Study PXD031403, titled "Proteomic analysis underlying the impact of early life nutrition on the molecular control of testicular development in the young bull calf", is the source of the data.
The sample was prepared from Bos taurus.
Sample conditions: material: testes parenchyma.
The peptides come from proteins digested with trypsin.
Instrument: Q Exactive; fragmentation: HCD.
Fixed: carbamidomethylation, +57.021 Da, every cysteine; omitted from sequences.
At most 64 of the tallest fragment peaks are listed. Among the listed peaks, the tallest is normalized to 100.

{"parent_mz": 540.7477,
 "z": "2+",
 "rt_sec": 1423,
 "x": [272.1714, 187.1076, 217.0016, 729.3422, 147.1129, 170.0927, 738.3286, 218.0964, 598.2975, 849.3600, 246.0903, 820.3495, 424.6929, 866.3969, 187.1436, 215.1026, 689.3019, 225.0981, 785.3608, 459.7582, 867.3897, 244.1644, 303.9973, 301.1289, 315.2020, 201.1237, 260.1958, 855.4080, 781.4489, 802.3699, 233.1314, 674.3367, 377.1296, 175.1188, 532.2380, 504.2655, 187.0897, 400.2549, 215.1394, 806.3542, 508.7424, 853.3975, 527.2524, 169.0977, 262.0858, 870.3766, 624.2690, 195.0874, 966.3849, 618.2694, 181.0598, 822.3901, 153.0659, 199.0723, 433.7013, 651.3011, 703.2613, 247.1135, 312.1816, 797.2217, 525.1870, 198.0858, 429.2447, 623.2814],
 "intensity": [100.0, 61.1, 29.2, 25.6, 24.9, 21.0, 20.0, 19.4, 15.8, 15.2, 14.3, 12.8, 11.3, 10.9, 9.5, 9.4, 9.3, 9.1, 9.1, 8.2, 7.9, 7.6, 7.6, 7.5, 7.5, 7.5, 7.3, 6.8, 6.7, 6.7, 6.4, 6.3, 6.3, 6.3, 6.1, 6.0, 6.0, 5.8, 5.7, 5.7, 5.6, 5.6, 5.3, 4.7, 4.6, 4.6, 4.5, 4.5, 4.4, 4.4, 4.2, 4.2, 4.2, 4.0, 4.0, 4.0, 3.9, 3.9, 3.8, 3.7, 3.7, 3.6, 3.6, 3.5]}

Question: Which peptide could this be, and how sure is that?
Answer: DVQSM(+15.99)DELK, 0.99

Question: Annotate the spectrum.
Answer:
- a2, 187.11
- y1, 147.11
- y6, 738.33
- y7-NH3, 849.36
- y7-H2O++, 424.69
- y7, 866.40
- b2, 215.10
- y2, 260.20
- y6-CH4SO, 674.34
- prec-NH3++, 532.24
- y4, 504.27
- y7++, 433.70
- y5, 651.30

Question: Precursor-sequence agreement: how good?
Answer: The deviation from the calculated m/z of 540.7475 is +0.3 ppm.